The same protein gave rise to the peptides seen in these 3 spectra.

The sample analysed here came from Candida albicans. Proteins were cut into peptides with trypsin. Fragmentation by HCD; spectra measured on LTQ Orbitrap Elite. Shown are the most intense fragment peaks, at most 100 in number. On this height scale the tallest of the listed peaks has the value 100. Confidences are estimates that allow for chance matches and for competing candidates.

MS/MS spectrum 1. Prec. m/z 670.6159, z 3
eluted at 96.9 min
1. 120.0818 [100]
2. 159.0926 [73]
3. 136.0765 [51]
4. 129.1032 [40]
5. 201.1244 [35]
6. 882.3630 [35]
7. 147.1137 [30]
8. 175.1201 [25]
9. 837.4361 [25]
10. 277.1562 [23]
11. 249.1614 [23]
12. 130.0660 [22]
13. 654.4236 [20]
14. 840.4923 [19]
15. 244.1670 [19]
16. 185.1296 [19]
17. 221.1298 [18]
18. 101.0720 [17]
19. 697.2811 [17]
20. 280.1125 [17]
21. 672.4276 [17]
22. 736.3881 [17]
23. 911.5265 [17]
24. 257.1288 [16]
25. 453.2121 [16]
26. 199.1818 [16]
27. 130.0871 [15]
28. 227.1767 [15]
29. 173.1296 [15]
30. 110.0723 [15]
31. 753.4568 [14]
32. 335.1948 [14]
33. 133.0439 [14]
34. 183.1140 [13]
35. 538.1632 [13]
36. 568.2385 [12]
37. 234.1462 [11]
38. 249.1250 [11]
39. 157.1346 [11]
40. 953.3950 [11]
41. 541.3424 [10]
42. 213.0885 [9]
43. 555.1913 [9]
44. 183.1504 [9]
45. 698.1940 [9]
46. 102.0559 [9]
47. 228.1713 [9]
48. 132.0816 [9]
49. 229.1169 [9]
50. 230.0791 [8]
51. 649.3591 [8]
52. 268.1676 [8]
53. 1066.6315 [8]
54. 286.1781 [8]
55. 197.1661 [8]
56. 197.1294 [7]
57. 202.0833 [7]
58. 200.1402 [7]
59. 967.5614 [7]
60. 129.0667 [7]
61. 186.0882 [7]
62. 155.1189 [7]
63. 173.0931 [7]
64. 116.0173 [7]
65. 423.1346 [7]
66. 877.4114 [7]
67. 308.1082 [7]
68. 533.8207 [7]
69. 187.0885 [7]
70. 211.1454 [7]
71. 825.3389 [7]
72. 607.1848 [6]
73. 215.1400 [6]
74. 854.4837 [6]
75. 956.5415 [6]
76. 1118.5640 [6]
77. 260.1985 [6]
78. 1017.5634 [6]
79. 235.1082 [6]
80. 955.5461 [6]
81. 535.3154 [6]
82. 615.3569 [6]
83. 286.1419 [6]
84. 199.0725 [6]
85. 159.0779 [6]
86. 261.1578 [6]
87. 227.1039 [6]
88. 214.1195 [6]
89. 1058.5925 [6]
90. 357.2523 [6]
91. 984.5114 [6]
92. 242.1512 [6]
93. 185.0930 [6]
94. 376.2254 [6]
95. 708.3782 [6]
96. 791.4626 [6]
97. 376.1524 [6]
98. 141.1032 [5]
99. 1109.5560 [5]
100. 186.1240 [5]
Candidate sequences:
- C(cam)FDDC(cam)VNDFTSNSLTSK, confident
Fragment annotation:
120.0818  imm F
129.1032  y1-H2O+
130.0871  y1-NH3+
133.0439  a1+
147.1137  y1+
234.1462  y2+
280.1125  a2+
308.1082  b2+
335.1948  y3+
423.1346  b3+
535.3154  y5+
538.1632  b4+
649.3591  y6+
698.1940  b5+
736.3881  y7+
837.4361  y8+
984.5114  y9+
Probable co-eluting peptide: KVELALWDTAGQEDYDR, charge 3, m/z 670.33; its peaks: y1+ 175.1201, b2+ 228.1713, y3+ 453.2121, y4+ 568.2385, b6+ 654.4236, y5+ 697.2811, y6+ 825.3389, y7+ 882.3630, y8+ 953.3950

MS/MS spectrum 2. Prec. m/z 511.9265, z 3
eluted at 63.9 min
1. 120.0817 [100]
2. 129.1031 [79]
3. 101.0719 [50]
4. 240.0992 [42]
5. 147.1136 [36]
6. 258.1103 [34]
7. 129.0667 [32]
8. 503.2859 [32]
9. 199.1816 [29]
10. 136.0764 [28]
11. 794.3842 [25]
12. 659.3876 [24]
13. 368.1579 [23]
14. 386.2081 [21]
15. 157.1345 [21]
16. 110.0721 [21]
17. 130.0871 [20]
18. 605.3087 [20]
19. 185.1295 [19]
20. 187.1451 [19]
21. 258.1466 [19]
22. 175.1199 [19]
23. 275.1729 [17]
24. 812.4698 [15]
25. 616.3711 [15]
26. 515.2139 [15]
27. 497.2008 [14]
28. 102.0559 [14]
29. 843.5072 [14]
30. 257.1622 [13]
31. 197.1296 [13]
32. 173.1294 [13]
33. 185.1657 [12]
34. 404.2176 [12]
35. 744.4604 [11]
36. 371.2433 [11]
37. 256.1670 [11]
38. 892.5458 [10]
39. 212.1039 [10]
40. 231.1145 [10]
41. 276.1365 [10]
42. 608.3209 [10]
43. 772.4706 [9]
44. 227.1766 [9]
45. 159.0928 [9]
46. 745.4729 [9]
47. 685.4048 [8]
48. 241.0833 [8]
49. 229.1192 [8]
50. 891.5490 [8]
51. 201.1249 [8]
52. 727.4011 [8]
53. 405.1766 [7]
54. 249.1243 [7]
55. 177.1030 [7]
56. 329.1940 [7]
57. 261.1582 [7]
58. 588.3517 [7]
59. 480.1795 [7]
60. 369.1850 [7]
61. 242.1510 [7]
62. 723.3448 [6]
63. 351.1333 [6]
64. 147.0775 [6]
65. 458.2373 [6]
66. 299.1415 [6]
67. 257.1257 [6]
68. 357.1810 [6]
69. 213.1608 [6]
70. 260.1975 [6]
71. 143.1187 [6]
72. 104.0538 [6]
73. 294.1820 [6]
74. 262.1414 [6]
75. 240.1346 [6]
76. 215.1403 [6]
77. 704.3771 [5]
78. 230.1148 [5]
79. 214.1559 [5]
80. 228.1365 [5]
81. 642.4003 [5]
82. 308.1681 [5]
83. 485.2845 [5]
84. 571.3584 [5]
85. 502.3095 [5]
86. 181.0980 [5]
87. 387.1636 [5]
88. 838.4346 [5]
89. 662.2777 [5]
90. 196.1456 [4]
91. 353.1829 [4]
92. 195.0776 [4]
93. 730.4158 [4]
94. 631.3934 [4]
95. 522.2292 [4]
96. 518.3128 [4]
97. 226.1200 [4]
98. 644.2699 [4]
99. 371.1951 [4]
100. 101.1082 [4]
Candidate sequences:
- EQQEFQQIVEQK, confident
Fragment annotation:
101.0719  imm Q
101.1082  imm K
102.0559  a1+
120.0817  imm F
129.1031  y1-H2O+
130.0871  y1-NH3+
147.1136  y1+
230.1148  a2+
240.0992  b2-H2O+
241.0833  b2-NH3+
257.1622  y2-H2O+
258.1103  b2+
258.1466  y2-NH3+
275.1729  y2+
357.1810  VEQ internal
368.1579  b3-H2O+
386.2081  y3-H2O+
404.2176  y3+
405.1766  QEF internal
497.2008  b4-H2O+
503.2859  y4+
515.2139  b4+
616.3711  y5+
644.2699  b5-H2O+
662.2777  b5+
727.4011  y6-NH3+

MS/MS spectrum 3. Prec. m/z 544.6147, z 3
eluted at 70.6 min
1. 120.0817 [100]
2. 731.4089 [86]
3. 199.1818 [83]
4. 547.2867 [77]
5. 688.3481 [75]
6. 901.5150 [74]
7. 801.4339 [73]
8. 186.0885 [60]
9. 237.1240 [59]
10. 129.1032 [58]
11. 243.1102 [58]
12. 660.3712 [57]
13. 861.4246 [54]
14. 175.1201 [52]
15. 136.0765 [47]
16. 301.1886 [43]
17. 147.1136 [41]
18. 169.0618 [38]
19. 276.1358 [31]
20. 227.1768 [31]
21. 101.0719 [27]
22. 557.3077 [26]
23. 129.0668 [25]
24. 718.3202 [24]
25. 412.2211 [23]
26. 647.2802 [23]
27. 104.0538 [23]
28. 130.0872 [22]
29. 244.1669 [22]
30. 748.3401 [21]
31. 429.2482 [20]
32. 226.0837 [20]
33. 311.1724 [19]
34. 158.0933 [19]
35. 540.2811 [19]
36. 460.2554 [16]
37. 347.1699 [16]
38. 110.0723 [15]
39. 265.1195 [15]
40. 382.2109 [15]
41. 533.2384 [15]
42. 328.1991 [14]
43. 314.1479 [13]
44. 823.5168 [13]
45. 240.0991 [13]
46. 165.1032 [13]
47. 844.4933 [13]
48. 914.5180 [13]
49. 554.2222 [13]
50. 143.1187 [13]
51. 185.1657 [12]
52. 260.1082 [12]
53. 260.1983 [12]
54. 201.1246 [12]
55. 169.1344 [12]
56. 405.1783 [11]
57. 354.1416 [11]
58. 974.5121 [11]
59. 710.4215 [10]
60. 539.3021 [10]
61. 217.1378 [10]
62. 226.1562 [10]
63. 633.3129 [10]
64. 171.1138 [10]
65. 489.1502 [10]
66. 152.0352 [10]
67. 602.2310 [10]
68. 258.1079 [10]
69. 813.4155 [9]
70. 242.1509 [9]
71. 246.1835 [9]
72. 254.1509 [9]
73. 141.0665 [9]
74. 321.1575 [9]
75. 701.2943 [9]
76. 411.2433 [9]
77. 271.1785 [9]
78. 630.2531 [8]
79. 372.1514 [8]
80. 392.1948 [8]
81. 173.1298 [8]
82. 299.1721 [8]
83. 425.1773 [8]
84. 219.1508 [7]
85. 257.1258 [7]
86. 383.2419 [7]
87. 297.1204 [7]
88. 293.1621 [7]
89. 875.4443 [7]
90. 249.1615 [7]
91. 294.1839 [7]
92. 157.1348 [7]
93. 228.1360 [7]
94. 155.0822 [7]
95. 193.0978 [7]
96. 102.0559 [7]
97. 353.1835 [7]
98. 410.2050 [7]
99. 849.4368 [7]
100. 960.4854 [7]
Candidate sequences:
- FQEQNALLMQQGPK, confident
Fragment annotation:
101.0719  imm Q
102.0559  imm E
104.0538  imm M
120.0817  imm F
129.1032  y1-H2O+
130.0872  y1-NH3+
147.1136  y1+
226.1562  y2-H2O+
244.1669  y2+
276.1358  b2+
299.1721  NAL internal
301.1886  y3+
314.1479  QNA internal
354.1416  EQN-H2O internal
372.1514  EQN internal
405.1783  b3+
412.2211  y4-NH3+
429.2482  y4+
533.2384  b4+
540.2811  y5-NH3+
557.3077  y5+
630.2531  b5-NH3+
647.2802  b5+
688.3481  y6+
701.2943  b6-NH3+
718.3202  b6+
801.4339  y7+
914.5180  y8+
Probable co-eluting peptide: IIIDDEELK, charge 2, m/z 544.30; its peaks: b2+ 227.1768, y2+ 260.1983, y5+ 633.3129, y6+ 748.3401, y7+ 861.4246, y8+ 974.5121

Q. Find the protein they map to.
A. Mitochondrial import inner membrane translocase subunit TIM9 (TIM9, Q59R24).

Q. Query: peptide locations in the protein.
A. EQQEFQQIVEQK (8-19), CFDDCVNDFTSNSLTSK (35-51), FQEQNALLMQQGPK (74-87).

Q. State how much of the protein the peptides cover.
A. Sequence coverage: 43/87 residues, 49%.